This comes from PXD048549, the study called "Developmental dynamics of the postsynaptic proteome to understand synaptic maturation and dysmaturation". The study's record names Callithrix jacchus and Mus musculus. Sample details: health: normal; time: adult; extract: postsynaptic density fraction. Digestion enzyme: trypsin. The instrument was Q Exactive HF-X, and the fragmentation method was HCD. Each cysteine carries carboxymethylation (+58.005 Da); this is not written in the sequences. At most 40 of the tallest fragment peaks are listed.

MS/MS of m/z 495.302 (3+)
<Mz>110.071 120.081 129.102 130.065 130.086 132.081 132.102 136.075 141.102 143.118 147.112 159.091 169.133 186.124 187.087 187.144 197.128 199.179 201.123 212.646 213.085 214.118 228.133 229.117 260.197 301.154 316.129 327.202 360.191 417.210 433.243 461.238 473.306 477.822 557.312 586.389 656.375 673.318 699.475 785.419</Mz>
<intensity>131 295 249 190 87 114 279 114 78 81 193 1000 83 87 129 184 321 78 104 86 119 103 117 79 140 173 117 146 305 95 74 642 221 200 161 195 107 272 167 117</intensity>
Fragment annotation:
y1-H2O 129.102
y1-NH3 130.086
y1 147.112
W immonium 159.091
y2 260.197
internal-INV 327.202
y4 473.306
b4 557.312
y5 586.389
b5 656.375
y6 699.475
b6 785.419
Shortlist: {"KIWEVELINVLK": 0.99}
Elemental formula: C71H118N16O18; Bond coverage: 7 of 11; Source protein: Ankyrin repeat and sterile alpha motif domain-containing protein 1B (ANKS1B, F6YQ59); Position in protein: 918-929; Measured neutral mass: 1482.884 Da; Stretches of unproven order: K1-E4, N9-V10